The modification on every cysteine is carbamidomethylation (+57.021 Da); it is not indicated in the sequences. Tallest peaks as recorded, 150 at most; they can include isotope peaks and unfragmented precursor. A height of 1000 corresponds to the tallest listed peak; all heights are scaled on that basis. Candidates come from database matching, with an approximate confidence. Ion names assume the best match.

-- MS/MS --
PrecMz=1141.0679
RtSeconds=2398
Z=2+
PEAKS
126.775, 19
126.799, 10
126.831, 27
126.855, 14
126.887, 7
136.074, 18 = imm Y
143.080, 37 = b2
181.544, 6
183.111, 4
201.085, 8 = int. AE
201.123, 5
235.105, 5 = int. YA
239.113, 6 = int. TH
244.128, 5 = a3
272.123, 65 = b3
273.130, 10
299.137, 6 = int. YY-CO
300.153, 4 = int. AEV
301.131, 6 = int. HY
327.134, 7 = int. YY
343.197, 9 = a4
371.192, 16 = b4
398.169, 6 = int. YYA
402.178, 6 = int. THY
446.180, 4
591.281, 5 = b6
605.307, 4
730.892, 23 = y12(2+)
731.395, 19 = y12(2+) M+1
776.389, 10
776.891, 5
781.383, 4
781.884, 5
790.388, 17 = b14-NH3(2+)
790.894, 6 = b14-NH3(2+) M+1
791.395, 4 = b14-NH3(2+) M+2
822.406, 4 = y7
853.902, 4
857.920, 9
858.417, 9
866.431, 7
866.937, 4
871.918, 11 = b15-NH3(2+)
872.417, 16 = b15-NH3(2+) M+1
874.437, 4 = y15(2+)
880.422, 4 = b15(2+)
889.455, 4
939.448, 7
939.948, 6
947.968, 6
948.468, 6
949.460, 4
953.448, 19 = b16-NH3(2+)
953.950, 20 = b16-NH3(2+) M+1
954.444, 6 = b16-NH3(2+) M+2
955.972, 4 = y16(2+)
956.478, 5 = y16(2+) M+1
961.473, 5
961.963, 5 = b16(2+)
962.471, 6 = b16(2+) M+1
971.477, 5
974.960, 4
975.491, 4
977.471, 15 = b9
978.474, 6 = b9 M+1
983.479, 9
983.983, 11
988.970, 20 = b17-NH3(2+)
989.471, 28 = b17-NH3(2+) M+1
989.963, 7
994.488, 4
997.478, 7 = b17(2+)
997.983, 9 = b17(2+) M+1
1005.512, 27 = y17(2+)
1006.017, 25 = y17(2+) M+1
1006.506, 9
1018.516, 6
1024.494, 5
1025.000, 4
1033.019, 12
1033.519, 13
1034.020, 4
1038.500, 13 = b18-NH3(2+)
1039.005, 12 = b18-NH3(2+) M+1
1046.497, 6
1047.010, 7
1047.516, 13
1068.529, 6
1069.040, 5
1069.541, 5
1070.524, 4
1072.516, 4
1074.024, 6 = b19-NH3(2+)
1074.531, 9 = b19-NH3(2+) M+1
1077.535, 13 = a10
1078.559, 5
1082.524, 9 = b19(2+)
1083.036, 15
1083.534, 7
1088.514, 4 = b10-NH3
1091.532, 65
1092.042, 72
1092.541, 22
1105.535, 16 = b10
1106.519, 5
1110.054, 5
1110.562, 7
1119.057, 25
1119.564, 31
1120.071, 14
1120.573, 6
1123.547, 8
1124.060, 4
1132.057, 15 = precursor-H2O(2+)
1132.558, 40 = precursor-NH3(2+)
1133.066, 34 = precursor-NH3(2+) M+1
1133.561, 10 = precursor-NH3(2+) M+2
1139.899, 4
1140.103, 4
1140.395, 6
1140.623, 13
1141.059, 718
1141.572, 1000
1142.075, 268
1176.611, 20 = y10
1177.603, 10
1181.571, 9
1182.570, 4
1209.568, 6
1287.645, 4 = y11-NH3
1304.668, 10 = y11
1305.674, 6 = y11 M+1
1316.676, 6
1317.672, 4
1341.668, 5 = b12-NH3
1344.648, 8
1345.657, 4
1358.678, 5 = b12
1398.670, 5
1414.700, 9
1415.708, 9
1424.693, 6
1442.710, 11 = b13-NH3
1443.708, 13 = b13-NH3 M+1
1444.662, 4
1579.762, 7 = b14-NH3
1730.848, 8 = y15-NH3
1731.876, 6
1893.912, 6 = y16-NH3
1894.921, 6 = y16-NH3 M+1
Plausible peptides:
  AAEVYGTERQPRTHYYAVAV, probability 99%
Formula: C102H153N29O31 | Theoretical neutral mass: 2280.1287 Da | Matched intensity: 23% | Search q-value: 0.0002 | Neutral mass: 2280.121 Da | Residues the ladder does not order: T7-E8, P11-R12, H14-Y15, V18-A19

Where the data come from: The sample originates from Homo sapiens. Experimental condition: material: tear fluid; extract: endogenous peptides (10 kDa filtrate). Protease: none. Mass spectrometer Orbitrap Eclipse, fragmentation HCD.